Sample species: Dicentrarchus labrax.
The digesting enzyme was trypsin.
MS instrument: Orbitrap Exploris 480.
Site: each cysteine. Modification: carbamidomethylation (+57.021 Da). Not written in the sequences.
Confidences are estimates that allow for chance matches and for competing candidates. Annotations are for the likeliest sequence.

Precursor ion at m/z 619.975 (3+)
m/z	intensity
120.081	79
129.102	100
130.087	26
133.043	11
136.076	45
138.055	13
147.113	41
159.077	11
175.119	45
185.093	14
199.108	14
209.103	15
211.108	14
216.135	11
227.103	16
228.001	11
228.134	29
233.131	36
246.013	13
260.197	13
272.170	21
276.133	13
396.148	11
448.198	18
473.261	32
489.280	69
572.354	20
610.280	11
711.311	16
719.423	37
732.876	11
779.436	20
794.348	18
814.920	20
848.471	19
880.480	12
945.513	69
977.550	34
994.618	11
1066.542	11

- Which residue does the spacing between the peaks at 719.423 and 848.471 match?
  The spacing comes out at 129.048. That corresponds to glutamate (E), residue mass 129.043.

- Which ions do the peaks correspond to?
  y1 (175.119), y5 (572.354), y6 (719.423), y7 (848.471), y8 (945.513), y8^2+ (473.261), y13^2+ (732.876), b2 (209.103), b7 (711.311), b8-H2O (794.348), b9-H2O^2+ (448.198), immonium F (120.081)

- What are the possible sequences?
  1. HAANSTETTPEFGVLQR (confidence 99%)

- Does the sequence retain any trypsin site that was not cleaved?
  Zero missed sites.

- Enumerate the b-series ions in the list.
  b2 and b7.

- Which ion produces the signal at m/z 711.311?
  m/z 711.311 is labelled b7, which refers to the first 7 residues (HAANSTE), charge 1+.

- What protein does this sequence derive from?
  B30.2/SPRY domain-containing protein (si:ch211-14a17.10, A0A8P4GA14), residues 168 to 184.